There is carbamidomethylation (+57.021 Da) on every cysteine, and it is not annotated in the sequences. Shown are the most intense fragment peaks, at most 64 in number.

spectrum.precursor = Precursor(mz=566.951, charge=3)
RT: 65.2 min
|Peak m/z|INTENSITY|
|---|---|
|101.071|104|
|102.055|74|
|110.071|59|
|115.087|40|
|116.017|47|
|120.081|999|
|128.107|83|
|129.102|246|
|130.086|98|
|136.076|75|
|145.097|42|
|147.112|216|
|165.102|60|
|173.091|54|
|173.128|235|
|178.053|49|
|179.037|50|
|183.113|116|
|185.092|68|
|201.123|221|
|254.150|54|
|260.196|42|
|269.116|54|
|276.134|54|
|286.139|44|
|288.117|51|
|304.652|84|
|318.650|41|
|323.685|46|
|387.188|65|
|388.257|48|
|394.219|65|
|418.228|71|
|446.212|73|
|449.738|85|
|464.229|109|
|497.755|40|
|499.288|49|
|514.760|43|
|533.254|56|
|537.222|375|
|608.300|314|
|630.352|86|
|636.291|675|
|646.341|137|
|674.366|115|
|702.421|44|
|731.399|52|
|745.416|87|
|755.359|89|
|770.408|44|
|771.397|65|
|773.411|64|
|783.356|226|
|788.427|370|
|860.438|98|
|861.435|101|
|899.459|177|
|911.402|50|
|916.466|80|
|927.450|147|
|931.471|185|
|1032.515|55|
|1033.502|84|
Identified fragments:
m/z 101.07: immonium Q
m/z 120.08: immonium F
m/z 129.10: y1-18
m/z 130.09: y1-17
m/z 136.08: immonium Y
m/z 147.11: y1
m/z 260.20: y2
m/z 269.12: b4^2
m/z 276.13: int(FQ)
m/z 318.65: b5^2
m/z 388.26: y3
m/z 449.74: y8-18^2
m/z 499.29: y4-17
m/z 537.22: b4
m/z 608.30: a5
m/z 630.35: y5
m/z 636.29: b5
m/z 731.40: y6
m/z 755.36: a6
m/z 770.41: y7-18
m/z 771.40: y7-17
m/z 783.36: b6
m/z 788.43: y7
m/z 899.46: y8-17
m/z 911.40: b7
Peptide: RYGCVFQGTNQQIK
Assignment confidence: secure, 99%
Modifications: only the fixed ones | Elemental formula: C73H115N23O22S | Calculated monoisotopic mass: 1697.8308 Da | Intensity explained: 59% | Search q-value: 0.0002 | From protein: TNF receptor-associated factor 3 (TRAF3, Q13114) | Precursor neutral mass: 1697.831 Da | Order not fixed by the main ion series: R1-C4, N10-Q11

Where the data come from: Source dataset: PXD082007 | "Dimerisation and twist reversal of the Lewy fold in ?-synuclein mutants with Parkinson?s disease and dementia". Origin (species): Homo sapiens. Experimental condition: material: brain; extract: sarkosyl-insoluble fraction; method: label-free LC-MS/MS, Q Exactive Plus. Proteins were cut into peptides with trypsin. Fragmentation = HCD.